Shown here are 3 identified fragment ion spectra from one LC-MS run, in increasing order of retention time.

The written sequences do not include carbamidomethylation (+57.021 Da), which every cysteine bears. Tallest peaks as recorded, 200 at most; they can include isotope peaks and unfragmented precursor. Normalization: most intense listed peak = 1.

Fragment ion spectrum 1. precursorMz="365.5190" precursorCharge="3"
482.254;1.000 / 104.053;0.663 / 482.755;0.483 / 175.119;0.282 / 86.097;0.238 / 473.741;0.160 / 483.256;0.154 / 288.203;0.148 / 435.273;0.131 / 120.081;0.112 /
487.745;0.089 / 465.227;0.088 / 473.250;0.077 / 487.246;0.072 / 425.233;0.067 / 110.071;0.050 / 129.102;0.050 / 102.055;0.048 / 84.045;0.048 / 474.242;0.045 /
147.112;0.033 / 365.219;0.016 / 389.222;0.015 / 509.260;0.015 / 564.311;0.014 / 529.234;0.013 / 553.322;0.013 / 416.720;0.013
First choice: MNREEFLR
Estimated probability: 99%
Mods: none
Error: +1.2 ppm
Bonds covered: 6 of 7
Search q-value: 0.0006
Observed mass: 1093.535 Da
Annotation: 84.045 imm E-H2O, 86.097 imm L/I, 102.055 imm E, 104.053 imm M, 120.081 imm F, 175.119 y1, 288.203 y2, 416.720 y6-NH3^2, 425.233 y6^2, 435.273 y3, 473.250 y7-H2O^2, 473.741 y7-NH3^2, 474.242 y7-NH3^2 13C, 482.254 y7^2, 482.755 y7^2 13C, 483.256 y7^2 13C2, 529.234 int NREE, 564.311 y4

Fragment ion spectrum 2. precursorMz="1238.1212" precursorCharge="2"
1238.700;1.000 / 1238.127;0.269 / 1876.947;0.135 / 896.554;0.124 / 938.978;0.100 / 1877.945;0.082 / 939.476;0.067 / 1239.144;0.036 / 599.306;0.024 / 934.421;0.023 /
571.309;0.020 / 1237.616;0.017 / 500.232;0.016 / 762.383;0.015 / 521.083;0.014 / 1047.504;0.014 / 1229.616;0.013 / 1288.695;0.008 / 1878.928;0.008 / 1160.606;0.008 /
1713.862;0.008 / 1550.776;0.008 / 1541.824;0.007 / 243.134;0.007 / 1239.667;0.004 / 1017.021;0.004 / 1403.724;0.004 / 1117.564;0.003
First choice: LEEAGVPTQFDKLLGDNECLVK
Estimated probability: 99%
Mods: only the fixed ones
Error: -3.4 ppm
Bonds covered: 11 of 21
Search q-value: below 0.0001
Observed mass: 2474.228 Da
Annotation: 243.134 b2, 500.232 b5, 571.309 a6, 599.306 b6, 762.383 y6, 934.421 y8, 938.978 y16^2, 939.476 y16^2 13C, 1017.021 y18^2, 1047.504 y9, 1160.606 y10, 1229.616 precursor-NH3^2, 1238.127 precursor^2, 1288.695 y11, 1403.724 y12, 1541.824 b14, 1550.776 y13, 1713.862 b16, 1876.947 y16, 1877.945 y16 13C

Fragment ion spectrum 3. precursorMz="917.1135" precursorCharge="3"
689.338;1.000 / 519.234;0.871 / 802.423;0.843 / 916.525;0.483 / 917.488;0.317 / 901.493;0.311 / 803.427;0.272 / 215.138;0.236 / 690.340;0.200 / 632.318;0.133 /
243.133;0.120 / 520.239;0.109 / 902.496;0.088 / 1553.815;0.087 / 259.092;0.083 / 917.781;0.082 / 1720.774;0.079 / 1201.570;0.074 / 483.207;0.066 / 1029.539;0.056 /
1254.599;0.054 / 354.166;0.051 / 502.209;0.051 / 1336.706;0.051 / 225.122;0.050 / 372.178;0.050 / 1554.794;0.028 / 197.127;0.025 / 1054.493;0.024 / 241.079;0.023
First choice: ELEEFFYTHPAVADAQVIGIPCSR
Estimated probability: 90%
Mods: only the fixed ones
Error: -1.1 ppm
Bonds covered: 9 of 23
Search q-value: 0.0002
Observed mass: 2748.319 Da
Annotation: 215.138 a2, 225.122 b2-H2O, 241.079 int EE-H2O, 243.133 b2, 259.092 int EE, 354.166 b3-H2O, 372.178 b3, 483.207 b4-H2O, 502.209 y4-NH3, 519.234 y4, 520.239 y4 13C, 632.318 y5, 689.338 y6, 690.340 y6 13C, 802.423 y7, 803.427 y7 13C, 901.493 y8, 902.496 y8 13C, 1029.539 y9, 1553.815 y15, 1720.774 b15

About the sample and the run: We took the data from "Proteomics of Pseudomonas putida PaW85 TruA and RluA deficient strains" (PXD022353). Taxonomy: Pseudomonas putida KT2440. Conditions of this sample: strain: PaW85 (KT2440 isogenic); material: whole cells; genotype: truA deletion; medium: M9 glucose + casamino acids; time: mid-log phase. Protease used: trypsin. The instrument was LTQ Orbitrap XL.